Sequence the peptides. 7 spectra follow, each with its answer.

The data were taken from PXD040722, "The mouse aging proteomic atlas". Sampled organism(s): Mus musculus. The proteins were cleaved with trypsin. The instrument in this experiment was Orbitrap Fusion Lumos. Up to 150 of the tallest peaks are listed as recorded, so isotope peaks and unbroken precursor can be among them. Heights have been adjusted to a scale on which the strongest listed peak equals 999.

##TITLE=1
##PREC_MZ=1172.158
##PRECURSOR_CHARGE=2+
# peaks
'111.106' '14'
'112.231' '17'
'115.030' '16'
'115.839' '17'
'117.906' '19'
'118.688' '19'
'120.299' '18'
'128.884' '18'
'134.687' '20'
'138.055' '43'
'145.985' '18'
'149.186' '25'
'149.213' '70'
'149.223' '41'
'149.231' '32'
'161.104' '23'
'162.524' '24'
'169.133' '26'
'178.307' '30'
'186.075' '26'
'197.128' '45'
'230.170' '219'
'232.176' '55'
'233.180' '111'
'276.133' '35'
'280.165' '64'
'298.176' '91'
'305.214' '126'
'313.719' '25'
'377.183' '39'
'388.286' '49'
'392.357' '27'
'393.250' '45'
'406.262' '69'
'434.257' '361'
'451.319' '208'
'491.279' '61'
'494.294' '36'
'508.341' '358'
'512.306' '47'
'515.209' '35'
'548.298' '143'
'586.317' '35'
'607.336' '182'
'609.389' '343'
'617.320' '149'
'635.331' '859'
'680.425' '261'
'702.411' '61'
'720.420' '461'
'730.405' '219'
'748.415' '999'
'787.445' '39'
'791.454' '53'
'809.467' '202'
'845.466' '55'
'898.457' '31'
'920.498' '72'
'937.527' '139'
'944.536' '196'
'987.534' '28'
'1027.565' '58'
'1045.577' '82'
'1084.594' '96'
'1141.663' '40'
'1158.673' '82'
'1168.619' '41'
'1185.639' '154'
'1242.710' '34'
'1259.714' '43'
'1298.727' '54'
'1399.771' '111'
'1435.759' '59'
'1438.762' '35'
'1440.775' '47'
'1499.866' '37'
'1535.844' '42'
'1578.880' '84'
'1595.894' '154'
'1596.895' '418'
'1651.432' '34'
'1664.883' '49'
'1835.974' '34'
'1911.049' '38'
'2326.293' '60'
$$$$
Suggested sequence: [+304.2071]-EGGSIPVTLTFQEATGK[+304.2071], probability 0.99
Molecular formula: C92[13C]14H173N21[15N]4O33; Matched intensity: 76%; From protein: Cytosolic non-specific dipeptidase (Cndp2, Q9D1A2); Species: Mus musculus; Order not shown by the fragments: none
What each peak is:
748.415: b(5)
635.331: b(4)
720.420: a(5)
434.257: b(1)
508.341: y(2)
609.389: y(3)
680.425: y(4)
730.405: b(5)-H2O
451.319: y(1)
809.467: y(5)
944.536: b(7)
607.336: a(4)
1185.639: y(8)
1595.894: y(12)
617.320: b(4)-H2O
548.298: b(3)
937.527: y(6)
305.214: cleaved tag
1399.771: y(10)
1084.594: y(7)
298.176: int. SIP
1578.880: y(12)-NH3
1158.673: b(9)
1045.577: b(8)
920.498: y(6)-NH3
406.262: a(1)
280.165: int. SIP-H2O
491.279: b(2)
1027.565: b(8)-H2O
845.466: b(6)
1298.727: y(9)
791.454: y(5)-H2O
512.306: int. PVTLT
197.128: int. PV
1259.714: b(10)
1168.619: y(8)-NH3
377.183: int. TFQ
276.133: int. FQ
1835.974: b(15)
169.133: int. PV-CO

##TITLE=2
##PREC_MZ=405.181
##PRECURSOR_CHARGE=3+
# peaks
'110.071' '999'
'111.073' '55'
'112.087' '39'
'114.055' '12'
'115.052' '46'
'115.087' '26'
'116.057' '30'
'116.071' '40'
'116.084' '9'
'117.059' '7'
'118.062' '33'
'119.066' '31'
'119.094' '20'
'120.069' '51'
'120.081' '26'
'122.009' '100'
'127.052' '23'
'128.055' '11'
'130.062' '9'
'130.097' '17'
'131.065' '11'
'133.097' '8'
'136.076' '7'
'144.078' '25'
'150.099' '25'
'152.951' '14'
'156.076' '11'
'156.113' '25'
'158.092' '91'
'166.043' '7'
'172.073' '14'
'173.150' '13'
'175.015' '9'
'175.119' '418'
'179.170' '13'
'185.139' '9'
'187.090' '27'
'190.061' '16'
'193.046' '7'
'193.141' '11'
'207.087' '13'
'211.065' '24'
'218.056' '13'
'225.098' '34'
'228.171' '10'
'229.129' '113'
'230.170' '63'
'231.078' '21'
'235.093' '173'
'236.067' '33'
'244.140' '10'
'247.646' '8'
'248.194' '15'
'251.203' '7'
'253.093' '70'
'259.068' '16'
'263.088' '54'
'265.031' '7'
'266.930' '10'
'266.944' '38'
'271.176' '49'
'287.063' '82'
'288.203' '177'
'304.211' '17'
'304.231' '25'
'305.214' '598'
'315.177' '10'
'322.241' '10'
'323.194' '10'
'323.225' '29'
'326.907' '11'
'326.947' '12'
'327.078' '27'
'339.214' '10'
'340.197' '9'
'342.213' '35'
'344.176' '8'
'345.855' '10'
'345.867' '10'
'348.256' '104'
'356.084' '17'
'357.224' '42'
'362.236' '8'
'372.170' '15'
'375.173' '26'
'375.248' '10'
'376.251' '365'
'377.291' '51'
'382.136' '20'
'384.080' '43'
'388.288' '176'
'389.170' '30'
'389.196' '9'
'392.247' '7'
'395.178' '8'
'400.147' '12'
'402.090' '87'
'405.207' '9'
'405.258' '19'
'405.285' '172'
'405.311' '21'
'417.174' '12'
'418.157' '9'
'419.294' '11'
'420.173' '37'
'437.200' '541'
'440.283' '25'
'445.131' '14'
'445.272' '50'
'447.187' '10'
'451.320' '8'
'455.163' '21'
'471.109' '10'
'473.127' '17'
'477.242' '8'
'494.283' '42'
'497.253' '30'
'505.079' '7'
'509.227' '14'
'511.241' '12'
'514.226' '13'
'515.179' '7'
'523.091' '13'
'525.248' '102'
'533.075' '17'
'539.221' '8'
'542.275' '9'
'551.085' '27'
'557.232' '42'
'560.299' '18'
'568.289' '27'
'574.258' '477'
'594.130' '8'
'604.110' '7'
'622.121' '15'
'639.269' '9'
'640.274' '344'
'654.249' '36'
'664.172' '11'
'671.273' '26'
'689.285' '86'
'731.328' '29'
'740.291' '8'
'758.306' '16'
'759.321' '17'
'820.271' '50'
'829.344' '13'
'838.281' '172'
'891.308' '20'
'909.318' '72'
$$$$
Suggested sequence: [+304.2071]-AC[+45.9877]DHC[+45.9877]LR, probability 0.90
From protein: Protein-lysine N-trimethyltransferase SMYD5 (Smyd5, Q3TYX3); Species: Mus musculus
What each peak is:
110.071: Imm-H
305.214: cleaved tag
437.200: y(3)
574.258: y(4)
175.119: y(1)
376.251: b(1)
640.274: b(3)
288.203: y(2)
235.093: int. C[+45.9877]L-CO
838.281: y(6)
348.256: a(1)
525.248: b(2)
158.092: y(1)-NH3
402.090: int. C[+45.9877]DH
689.285: y(5)
287.063: int. HC[+45.9877]
253.093: int. DH
111.073: Imm-H M+1
263.088: int. C[+45.9877]L
820.271: y(6)-H2O
271.176: y(2)-NH3
557.232: y(4)-NH3
112.087: Imm-R-NH3
420.173: y(3)-NH3
225.098: int. DH-CO
389.170: b(4)++
497.253: a(2)
551.085: int. C[+45.9877]DHC[+45.9877]
671.273: y(5)-H2O
759.321: b(4)-H2O
259.068: int. HC[+45.9877]-CO
400.147: int. HC[+45.9877]L
265.031: int. C[+45.9877]D

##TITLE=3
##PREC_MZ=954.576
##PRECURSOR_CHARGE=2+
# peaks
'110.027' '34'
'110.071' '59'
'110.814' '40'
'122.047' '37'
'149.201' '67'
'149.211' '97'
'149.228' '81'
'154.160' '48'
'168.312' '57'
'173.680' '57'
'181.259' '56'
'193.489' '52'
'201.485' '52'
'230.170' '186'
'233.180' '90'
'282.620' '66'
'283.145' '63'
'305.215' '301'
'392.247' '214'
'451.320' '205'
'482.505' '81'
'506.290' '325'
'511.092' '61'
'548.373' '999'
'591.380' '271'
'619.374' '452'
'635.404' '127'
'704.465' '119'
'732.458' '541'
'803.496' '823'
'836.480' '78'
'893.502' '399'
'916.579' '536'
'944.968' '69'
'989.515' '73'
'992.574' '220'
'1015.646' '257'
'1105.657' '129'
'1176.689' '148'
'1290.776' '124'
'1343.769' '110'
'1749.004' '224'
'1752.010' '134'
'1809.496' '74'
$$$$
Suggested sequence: [+304.2071]-SNLLALVGGGSSPK[+304.2071], probability 0.99
Molecular formula: C72[13C]14H148N18[15N]4O25; Matched intensity: 75%; From protein: WD repeat domain phosphoinositide-interacting protein 4 (Wdr45, Q91VM3); Species: Mus musculus; Order not shown by the fragments: G9-S11
What each peak is:
548.373: y(2)
803.496: b(5)
732.458: b(4)
916.579: b(6)
619.374: b(3)
893.502: y(7)
506.290: b(2)
305.215: cleaved tag
591.380: a(3)
1015.646: b(7)
992.574: y(8)
392.247: b(1)
451.320: y(1)
1176.689: y(10)
1105.657: y(9)
635.404: y(3)
704.465: a(4)
836.480: y(6)

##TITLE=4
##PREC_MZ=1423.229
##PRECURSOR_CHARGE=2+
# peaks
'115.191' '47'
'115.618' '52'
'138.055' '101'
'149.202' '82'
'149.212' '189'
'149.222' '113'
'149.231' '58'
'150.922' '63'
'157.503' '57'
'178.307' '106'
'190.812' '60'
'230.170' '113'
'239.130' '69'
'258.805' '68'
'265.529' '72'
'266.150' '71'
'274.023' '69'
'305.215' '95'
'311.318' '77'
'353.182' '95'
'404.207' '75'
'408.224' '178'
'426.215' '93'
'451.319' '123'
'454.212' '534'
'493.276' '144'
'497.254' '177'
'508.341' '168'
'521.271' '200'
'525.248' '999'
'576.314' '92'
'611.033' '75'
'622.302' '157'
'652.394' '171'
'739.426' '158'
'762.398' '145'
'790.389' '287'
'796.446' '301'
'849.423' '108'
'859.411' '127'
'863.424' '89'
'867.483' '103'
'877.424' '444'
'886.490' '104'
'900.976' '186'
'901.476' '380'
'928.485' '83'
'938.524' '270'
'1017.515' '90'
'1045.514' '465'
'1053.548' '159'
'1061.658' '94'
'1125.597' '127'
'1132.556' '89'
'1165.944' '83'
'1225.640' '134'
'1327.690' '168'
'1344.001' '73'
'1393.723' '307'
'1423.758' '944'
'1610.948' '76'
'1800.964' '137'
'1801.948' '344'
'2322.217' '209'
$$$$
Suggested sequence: [+304.2071]-C[+45.9877]APPASPAPPVNPATADAAGSGSGK[+304.2071], probability 0.90
From protein: Phostensin (Ppp1r18, Q8BQ30); Species: Mus musculus
What each peak is:
525.248: b(2)
454.212: b(1)
1045.514: b(8)
877.424: b(6)
901.476: y(17)++ M+1
1393.723: y(13)
796.446: y(6)
790.389: b(5)
938.524: y(8)
521.271: int. PPASPA
900.976: y(17)++
408.224: int. PPVN
497.254: a(2)
652.394: y(4)
508.341: y(2)
1053.548: y(9)
739.426: y(5)
622.302: b(3)
762.398: a(5)
1225.640: y(11)
859.411: b(6)-H2O
451.319: y(1)
849.423: a(6)
867.483: y(7)
305.215: cleaved tag
353.182: int. PPAS
426.215: a(1)
576.314: int. PAPPVN
1017.515: a(8)
266.150: int. APP

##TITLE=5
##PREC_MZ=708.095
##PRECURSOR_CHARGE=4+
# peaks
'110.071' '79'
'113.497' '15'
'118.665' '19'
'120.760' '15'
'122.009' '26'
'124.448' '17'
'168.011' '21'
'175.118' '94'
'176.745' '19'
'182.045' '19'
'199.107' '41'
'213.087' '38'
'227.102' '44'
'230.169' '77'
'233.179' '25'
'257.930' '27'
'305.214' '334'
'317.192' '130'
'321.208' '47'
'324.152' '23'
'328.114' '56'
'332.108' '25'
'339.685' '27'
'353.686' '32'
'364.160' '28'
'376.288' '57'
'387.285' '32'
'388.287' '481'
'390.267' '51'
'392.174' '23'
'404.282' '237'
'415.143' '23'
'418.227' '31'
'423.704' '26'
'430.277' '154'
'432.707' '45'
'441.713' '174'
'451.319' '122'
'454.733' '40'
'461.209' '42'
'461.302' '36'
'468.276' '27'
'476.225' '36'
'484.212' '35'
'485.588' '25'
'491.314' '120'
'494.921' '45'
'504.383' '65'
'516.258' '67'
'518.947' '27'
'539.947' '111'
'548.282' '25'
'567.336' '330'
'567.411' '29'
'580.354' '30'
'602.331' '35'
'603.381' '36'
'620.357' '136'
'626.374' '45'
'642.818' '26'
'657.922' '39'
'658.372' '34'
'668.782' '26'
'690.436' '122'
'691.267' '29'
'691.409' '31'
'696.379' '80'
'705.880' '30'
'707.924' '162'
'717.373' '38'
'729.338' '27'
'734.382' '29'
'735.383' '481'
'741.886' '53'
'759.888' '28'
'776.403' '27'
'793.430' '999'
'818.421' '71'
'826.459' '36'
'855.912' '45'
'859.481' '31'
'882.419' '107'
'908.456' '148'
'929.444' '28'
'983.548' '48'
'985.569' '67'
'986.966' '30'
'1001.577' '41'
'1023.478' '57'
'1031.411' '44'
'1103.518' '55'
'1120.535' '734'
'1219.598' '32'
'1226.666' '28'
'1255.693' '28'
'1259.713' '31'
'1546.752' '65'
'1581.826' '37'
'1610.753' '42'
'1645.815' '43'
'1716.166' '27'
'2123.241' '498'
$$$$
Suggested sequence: [+304.2071]-VSEDM[+15.9949]C[+45.9877]M[+15.9949]K[+304.2071]VPDDPEHLAAR, probability 0.90
From protein: Lambda-crystallin homolog (Cryl1, Q99KP3); Species: Mus musculus
What each peak is:
793.430: y(7)
1120.535: y(10)
735.383: b(4)
305.214: cleaved tag
567.336: y(5)
404.282: b(1)
430.277: y(4)
908.456: y(8)
620.357: b(3)
317.192: y(3)
491.314: b(2)
882.419: b(5)
175.118: y(1)
696.379: y(6)
110.071: Imm-H
818.421: b(5)-CH4SO
1546.752: b(8)-CH4SO
1023.478: y(9)
376.288: a(1)
328.114: int. PDD
1103.518: y(10)-NH3
227.102: int. PE
1031.411: b(6)
1645.815: b(9)-CH4SO
1610.753: b(8)
199.107: int. PE-CO
454.733: y(8)++
213.087: int. PD
717.373: b(4)-H2O
826.459: y(12)++
1219.598: y(11)
691.267: int. PDDPEH
364.160: int. PEH
339.685: y(6)-H2O++
776.403: y(7)-NH3
729.338: int. C[+45.9877]M[+15.9949]K[+304.2071]
548.282: int. PEHLA
332.108: int. SED

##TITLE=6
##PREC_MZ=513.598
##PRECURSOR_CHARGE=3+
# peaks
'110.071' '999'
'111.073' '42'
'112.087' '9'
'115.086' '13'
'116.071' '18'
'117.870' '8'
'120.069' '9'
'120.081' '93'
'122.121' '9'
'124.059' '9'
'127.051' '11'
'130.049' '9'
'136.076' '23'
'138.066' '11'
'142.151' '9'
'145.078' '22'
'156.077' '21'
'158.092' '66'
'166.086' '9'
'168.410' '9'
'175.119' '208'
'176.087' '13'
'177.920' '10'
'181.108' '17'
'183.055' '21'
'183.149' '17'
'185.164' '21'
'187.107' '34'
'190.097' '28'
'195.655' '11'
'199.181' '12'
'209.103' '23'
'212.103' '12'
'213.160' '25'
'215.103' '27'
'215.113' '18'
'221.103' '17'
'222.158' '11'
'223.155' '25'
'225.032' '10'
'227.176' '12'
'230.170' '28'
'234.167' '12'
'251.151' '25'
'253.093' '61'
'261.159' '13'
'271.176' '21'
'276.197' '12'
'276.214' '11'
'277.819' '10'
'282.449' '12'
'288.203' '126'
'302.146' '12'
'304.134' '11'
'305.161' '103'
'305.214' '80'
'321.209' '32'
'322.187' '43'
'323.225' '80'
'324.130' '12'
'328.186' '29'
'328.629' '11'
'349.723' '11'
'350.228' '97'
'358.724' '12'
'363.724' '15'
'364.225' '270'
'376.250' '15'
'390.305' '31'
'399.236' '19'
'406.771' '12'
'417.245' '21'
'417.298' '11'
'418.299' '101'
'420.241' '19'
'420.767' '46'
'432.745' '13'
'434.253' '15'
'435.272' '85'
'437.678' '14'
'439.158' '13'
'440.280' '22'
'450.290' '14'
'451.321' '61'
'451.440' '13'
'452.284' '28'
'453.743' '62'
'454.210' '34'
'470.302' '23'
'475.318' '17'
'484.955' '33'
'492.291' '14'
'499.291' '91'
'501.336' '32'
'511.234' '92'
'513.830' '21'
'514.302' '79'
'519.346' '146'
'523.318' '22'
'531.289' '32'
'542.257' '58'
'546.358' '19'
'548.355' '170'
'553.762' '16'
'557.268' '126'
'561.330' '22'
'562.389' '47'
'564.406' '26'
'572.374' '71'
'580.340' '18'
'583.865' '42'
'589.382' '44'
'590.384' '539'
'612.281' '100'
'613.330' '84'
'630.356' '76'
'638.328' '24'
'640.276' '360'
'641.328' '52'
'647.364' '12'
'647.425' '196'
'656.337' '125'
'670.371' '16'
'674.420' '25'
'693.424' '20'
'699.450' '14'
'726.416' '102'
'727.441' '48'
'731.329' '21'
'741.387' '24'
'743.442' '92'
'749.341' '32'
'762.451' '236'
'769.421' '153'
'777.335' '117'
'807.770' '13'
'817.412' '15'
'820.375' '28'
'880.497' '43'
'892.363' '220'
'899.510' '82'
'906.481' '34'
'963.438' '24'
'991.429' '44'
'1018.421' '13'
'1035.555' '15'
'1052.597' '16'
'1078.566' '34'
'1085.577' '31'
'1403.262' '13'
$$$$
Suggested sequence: [+304.2071]-C[+45.9877]GEHDVLIFR, probability 0.90
From protein: RAS protein activator like 2 (Rasal2, E9PW37); Species: Mus musculus
What each peak is:
110.071: Imm-H
640.276: b(3)
762.451: y(6)
892.363: b(5)
175.119: y(1)
647.425: y(5)
548.355: y(4)
777.335: b(4)
305.161: y(2)-NH3
612.281: a(3)
120.081: Imm-F
511.234: b(2)
435.272: y(3)
899.510: y(7)
305.214: cleaved tag
158.092: y(1)-NH3
253.093: int. HD
991.429: b(6)
322.187: y(2)
111.073: Imm-H M+1
187.107: int. DV-CO
454.210: b(1)
749.341: a(4)
1085.577: y(9)
328.186: int. DVL
215.103: int. DV
213.160: int. VL
963.438: a(6)
185.164: int. VL-CO
437.678: b(5)-H2O++
261.159: int. IF
439.158: int. GEHD
199.181: int. LI-CO
324.130: int. GEH
227.176: int. LI
112.087: Imm-R-NH3

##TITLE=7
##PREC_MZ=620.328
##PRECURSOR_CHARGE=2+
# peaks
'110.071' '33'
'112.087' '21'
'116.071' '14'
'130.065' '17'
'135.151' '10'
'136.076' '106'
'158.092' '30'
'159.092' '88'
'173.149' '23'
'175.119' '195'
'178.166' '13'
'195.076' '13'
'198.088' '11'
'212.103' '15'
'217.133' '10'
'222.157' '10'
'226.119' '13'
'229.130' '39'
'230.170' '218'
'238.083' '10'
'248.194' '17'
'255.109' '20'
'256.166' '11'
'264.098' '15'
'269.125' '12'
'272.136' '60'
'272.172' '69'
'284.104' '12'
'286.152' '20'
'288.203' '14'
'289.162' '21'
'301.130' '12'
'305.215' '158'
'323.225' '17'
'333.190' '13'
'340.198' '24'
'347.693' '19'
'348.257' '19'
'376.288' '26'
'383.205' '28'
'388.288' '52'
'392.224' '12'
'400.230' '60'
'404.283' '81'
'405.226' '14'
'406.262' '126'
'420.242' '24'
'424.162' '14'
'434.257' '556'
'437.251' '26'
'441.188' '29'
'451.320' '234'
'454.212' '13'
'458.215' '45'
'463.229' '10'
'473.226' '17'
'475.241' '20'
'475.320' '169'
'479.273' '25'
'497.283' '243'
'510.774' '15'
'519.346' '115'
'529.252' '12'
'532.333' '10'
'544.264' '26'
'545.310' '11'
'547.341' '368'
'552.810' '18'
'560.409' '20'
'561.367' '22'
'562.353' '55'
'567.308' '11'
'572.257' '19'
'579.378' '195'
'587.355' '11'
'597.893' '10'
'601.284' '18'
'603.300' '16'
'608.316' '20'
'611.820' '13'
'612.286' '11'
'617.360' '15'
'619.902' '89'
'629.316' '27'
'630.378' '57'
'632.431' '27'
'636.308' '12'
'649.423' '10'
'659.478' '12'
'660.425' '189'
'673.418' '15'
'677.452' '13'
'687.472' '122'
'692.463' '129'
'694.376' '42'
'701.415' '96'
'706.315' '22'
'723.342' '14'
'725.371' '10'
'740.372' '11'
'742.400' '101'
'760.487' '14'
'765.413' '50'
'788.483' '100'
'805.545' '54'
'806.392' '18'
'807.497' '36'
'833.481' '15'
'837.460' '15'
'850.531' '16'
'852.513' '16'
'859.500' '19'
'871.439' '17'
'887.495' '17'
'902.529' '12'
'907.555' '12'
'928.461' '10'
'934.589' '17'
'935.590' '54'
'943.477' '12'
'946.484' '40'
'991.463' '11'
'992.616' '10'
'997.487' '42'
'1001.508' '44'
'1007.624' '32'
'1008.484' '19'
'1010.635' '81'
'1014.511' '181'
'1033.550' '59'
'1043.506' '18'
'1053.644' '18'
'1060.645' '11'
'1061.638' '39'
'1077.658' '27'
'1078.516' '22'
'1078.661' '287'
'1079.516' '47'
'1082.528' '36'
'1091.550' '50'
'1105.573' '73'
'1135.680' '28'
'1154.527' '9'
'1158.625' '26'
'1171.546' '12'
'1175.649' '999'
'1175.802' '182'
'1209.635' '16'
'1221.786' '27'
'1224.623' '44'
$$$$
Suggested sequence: [+304.2071]-ELM[+15.9949]AWNR, probability 0.99
Molecular formula: C48[13C]7H87N13[15N]2O15S; Matched intensity: 27%; From protein: Small ribosomal subunit protein mS26 (Mrps26, Q80ZS3); Species: Mus musculus; Order not shown by the fragments: none
What each peak is:
434.257: b(1)
547.341: b(2)
175.119: y(1)
305.215: cleaved tag
406.262: a(1)
519.346: a(2)
742.400: y(6)-CH4SO
701.415: b(4)-CH4SO
159.092: Imm-W
272.136: y(2)-NH3
630.378: b(3)-CH4SO
765.413: b(4)
458.215: y(3)-NH3
694.376: b(3)
158.092: y(1)-NH3
629.316: y(5)-CH4SO
289.162: y(2)
112.087: Imm-R-NH3
475.241: y(3)
806.392: y(6)
887.495: b(5)-CH4SO
611.820: precursor-NH3++
529.252: y(4)-NH3
135.151: reporter